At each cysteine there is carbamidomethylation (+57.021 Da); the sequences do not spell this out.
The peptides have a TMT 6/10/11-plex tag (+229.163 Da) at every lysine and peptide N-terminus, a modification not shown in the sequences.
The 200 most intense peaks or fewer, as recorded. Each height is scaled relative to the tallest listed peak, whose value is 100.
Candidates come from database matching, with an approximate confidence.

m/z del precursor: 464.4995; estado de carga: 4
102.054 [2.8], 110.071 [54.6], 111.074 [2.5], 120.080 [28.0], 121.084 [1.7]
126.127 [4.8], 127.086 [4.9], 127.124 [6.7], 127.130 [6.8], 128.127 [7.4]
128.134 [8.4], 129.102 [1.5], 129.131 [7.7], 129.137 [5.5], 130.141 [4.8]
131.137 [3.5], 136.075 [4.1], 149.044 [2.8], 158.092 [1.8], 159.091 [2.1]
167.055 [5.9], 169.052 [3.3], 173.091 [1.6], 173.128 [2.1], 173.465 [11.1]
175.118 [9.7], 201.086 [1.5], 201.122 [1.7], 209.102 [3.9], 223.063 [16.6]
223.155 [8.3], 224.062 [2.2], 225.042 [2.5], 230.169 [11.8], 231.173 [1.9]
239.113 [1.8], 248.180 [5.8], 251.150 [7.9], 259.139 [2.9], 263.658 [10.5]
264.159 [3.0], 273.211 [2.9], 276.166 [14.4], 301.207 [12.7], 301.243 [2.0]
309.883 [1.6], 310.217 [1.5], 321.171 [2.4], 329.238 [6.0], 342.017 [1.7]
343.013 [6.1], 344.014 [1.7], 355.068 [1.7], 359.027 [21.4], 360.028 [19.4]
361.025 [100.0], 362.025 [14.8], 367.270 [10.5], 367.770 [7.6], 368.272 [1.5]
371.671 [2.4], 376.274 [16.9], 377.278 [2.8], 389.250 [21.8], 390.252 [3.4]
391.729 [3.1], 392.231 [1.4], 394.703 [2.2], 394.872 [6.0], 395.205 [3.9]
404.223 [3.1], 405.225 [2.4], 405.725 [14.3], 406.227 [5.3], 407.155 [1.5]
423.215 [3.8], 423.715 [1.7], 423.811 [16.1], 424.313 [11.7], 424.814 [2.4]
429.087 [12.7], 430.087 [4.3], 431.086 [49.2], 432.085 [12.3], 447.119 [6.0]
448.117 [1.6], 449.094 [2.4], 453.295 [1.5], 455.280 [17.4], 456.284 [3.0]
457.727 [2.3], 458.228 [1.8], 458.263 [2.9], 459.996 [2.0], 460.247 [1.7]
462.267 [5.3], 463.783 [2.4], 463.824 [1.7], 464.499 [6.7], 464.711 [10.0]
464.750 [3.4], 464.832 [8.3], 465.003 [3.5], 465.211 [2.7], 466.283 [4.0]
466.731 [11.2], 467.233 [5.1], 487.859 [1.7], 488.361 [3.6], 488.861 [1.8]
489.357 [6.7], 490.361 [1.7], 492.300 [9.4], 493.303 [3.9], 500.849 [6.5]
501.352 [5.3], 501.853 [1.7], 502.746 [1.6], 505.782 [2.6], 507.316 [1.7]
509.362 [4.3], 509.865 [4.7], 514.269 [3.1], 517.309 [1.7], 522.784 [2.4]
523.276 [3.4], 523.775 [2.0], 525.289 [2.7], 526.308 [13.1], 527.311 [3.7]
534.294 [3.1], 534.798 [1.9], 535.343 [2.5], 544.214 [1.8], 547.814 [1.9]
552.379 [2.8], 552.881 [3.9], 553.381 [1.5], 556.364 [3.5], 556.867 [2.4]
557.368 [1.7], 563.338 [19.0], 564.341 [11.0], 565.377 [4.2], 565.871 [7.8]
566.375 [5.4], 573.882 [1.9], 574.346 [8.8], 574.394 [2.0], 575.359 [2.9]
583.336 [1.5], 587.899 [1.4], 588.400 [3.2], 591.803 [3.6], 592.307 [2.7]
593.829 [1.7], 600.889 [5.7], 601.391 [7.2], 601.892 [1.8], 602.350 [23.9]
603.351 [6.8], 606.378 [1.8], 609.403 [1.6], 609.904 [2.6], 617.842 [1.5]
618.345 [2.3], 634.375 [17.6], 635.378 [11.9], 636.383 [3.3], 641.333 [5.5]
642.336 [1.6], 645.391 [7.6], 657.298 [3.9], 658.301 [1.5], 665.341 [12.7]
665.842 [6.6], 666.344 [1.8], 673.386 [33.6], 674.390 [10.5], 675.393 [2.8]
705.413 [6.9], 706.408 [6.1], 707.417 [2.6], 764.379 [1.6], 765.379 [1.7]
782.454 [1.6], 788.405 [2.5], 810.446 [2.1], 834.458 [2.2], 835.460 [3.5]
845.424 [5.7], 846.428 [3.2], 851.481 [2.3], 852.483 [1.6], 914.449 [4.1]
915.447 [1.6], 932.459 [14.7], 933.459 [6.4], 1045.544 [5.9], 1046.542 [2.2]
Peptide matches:
1. APGFAHLSGFDHITR, confident, 99%
Formula: C82[13C]4H128N23[15N]O22
Theoretical neutral mass: 1853.9740 Da
Precursor mass error: -2.7 ppm
Explained intensity: 45%
Cleavages seen: 13 of 14
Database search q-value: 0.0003
From protein: NADH-ubiquinone oxidoreductase 49 kDa subunit-like protein (CTHT_0057080, G0SCG0)
Protein positions: 469-483
Taxon: Chaetomium thermophilum
Order not fixed by the main ion series: P2-G3
Fragment ions: 175.12 [y1], 276.17 [y2], 389.25 [y3], 526.31 [y4], 263.66 [y4(2+)], 641.33 [y5], 321.17 [y5(2+)], 788.41 [y6], 394.70 [y6(2+)], 845.42 [y7], 423.22 [y7(2+)], 932.46 [y8], 466.73 [y8(2+)], 1045.54 [y9], 523.28 [y9(2+)], 591.80 [y10(2+)], 394.87 [y10(3+)], 301.21 [b1], 455.28 [b3], 602.35 [b4], 673.39 [b5], 810.45 [b6], 405.73 [b6(2+)], 462.27 [b7(2+)], 505.78 [b8(2+)], 534.29 [b9(2+)], 665.34 [b11(2+)], 158.09 [y1-17], 259.14 [y2-17], 914.45 [y8-18], 457.73 [y8-18(2+)], 514.27 [y9-18(2+)], 525.29 [b9-18(2+)], 273.21 [a1], 645.39 [a5], 782.45 [a6], 460.00 [parent-18(4+)], 460.25 [parent-17(4+)], 464.50 [parent(4+)], 173.13 [int LS-28], 201.12 [int LS], 209.10 [int AH], 223.16 [int HL-28], 251.15 [int HL], 395.21 [int HLSG], 407.16 [int SGFD], 110.07 [immonium H], 120.08 [immonium F], 230.17 [intact tag], 126.13 [reporter], 127.12 [reporter], 127.13 [reporter], 128.13 [reporter], 128.13 [reporter], 129.13 [reporter], 129.14 [reporter], 130.14 [reporter], 131.14 [reporter], 111.07 [immonium H 13C], 121.08 [immonium F 13C], 231.17 [intact tag 13C], 264.16 [y4(2+) 13C], 390.25 [y3 13C], 406.23 [b6(2+) 13C], 423.72 [y7(2+) 13C], 456.28 [b3 13C], 458.23 [y8-18(2+) 13C], 464.75 [parent(4+) 13C], 465.00 [parent(4+) 13C2], 467.23 [y8(2+) 13C], 523.78 [y9(2+) 13C], 527.31 [y4 13C], 534.80 [b9(2+) 13C], 592.31 [y10(2+) 13C], 603.35 [b4 13C], 642.34 [y5 13C], 665.84 [b11(2+) 13C], 666.34 [b11(2+) 13C2], 674.39 [b5 13C], 675.39 [b5 13C2], 846.43 [y7 13C], 915.45 [y8-18 13C], 933.46 [y8 13C], 1046.54 [y9 13C]

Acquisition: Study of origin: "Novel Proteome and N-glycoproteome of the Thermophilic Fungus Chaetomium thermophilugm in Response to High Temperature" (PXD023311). Species of origin: Thermochaetoides thermophila. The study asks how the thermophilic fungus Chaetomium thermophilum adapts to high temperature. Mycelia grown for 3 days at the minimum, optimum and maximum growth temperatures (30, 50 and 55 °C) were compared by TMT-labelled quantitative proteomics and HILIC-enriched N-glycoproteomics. Recorded for this sample: strain: CGMCC 3.17990; material: mycelium; medium: CCM medium; time: 3 days growth; temperature: 30, 50 and 55 °C mixed in one TMT set; fraction: 1. The digestion used trypsin. Which instrument and fragmentation? Q Exactive Plus and HCD.